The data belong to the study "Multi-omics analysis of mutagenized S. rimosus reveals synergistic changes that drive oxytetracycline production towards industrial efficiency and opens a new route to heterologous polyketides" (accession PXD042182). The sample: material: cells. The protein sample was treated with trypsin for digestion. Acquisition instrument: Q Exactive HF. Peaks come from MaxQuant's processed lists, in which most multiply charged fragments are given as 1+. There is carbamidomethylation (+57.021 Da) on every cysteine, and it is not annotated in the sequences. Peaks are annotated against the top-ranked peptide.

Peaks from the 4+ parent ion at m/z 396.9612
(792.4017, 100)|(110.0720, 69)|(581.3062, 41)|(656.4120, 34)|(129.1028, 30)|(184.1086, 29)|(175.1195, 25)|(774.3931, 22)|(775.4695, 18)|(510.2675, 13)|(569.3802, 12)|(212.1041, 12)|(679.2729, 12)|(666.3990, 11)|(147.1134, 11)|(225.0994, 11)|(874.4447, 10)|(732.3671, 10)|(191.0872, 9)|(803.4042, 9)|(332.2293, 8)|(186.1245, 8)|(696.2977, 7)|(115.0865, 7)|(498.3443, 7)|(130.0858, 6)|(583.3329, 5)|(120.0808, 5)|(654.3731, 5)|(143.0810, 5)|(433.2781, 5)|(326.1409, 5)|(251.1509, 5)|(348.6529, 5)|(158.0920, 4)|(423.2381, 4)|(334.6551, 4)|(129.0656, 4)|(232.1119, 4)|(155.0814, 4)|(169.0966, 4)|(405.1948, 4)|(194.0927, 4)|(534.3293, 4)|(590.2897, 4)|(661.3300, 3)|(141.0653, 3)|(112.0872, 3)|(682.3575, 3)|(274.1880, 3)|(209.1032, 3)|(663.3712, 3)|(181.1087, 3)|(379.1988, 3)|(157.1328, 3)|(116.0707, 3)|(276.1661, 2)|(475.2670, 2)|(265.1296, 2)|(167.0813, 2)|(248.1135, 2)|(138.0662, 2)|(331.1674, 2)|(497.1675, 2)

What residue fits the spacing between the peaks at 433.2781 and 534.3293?
That is a gap of 101.0512, so it matches threonine (T) (residue mass 101.0477).

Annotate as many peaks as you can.
147.1134 -> y1 +K, 332.2293 -> y3 +GK, 433.2781 -> y4 +T, 534.3293 -> y5 +T, 663.3712 -> y6 +E, 696.2977 -> b6, 348.6529 -> b6 2+, 405.1948 -> b7 2+ +L, 129.1028 -> y1-H2O, 130.0858 -> y1-NH3, 679.2729 -> b6-NH3, 110.0720 -> immonium H

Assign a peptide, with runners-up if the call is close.
KADEDHLLETTGKK (high, 99%)

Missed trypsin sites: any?
2 left uncut: after K1 and K13.

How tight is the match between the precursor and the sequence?
The error is +0.1 ppm, given a calculated m/z of 396.9612.

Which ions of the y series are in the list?
y1, y3, y4, y5 and y6.

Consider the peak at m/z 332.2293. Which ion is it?
The signal at m/z 332.2293 is annotated y3: the last 3 residues (GKK), charge 1+.